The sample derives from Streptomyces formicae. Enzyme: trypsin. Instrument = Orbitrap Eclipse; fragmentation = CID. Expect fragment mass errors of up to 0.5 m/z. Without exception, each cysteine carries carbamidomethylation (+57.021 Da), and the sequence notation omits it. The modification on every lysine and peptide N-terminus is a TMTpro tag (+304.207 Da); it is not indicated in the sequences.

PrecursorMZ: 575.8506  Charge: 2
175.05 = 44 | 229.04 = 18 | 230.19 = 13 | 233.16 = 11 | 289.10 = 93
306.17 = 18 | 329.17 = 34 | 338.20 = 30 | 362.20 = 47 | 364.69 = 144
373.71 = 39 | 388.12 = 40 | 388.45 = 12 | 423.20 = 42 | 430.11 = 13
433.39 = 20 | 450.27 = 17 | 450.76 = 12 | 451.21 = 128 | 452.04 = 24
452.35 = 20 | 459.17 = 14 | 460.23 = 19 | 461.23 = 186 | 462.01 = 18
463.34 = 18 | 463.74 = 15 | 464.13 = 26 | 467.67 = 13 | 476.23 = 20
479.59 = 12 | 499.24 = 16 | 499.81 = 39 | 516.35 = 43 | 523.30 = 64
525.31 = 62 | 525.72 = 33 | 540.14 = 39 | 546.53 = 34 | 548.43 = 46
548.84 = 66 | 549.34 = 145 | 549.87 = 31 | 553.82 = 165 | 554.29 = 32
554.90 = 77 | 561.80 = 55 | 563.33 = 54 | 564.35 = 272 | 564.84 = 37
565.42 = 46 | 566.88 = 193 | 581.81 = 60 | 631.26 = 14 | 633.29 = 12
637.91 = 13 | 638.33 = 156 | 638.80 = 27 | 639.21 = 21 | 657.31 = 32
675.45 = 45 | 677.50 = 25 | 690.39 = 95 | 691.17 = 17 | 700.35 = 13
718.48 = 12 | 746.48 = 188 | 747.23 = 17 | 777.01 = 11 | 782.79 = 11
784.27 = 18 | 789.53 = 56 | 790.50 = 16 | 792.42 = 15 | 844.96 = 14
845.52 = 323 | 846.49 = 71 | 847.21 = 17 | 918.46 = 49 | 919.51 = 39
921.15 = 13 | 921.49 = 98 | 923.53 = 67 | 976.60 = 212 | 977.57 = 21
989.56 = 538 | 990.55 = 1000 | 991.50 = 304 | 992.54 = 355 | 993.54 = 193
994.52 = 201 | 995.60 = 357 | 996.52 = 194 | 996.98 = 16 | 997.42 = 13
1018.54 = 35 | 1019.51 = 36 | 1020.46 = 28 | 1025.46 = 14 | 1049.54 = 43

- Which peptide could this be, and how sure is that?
  GVITAVMR
Probability correct: 0.99
Not ruled out: none close

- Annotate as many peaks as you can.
  175.05: y1
476.23: y4
690.39: y6
789.53: y7
362.20: b1
461.23: b2
675.45: b4
746.48: b5
845.52: b6
976.60: b7
388.12: y3-NH3
433.39: a2
546.53: a3
289.10: y2-NH3 or y5^2+
566.88: parent-H2O^2+
790.50: y7 isotope
846.49: b6 isotope
977.57: b7 isotope

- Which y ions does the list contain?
  y1, y4, y6 and y7.

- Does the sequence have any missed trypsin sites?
  There are none.

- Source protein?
  Lysine N-acyltransferase MbtK (KY5_2923, A0A291Q888), residues 118 to 125.